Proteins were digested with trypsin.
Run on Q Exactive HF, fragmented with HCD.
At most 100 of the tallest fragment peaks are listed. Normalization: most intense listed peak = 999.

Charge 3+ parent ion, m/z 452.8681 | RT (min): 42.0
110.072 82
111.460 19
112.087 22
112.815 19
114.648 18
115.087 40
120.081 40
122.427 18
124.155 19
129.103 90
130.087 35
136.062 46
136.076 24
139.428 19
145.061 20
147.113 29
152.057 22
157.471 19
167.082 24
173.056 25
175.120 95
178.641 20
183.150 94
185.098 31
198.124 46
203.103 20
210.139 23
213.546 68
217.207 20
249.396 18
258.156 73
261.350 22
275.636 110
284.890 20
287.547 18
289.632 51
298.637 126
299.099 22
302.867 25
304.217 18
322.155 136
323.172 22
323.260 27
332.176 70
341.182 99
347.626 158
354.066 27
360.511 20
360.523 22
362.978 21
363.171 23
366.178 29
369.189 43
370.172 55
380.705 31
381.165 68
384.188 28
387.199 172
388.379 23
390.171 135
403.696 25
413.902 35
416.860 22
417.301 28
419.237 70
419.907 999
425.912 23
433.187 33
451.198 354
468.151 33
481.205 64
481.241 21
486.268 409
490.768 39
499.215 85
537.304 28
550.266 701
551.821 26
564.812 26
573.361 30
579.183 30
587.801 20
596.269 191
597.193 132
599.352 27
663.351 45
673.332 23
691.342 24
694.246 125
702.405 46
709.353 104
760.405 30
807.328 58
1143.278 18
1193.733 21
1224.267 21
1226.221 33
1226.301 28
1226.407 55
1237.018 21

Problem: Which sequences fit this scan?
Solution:
1. DGS[Phospho]KEPIVEM[Oxidation]R (99%)

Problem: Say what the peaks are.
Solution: 112.087 R-17 immonium, 145.061 a2, 173.056 b2, 175.120 y1, 258.156 y2-64, 275.636 y4^2+, 298.637 b6-98^2+, 299.099 b5^2+, 322.155 y2, 323.172 y5-18^2+, 332.176 y5^2+, 347.626 b6^2+, 370.172 b4-98, 380.705 y6^2+, 387.199 y3-64, 433.187 y3-18, 451.198 y3, 468.151 b4, 486.268 y4-64, 499.215 b5-98, 550.266 y4, 579.183 b5-18, 596.269 b6-98, 597.193 b5, 599.352 y5-64, 663.351 y5, 694.246 b6, 709.353 b7-98, 760.405 y6, 807.328 b7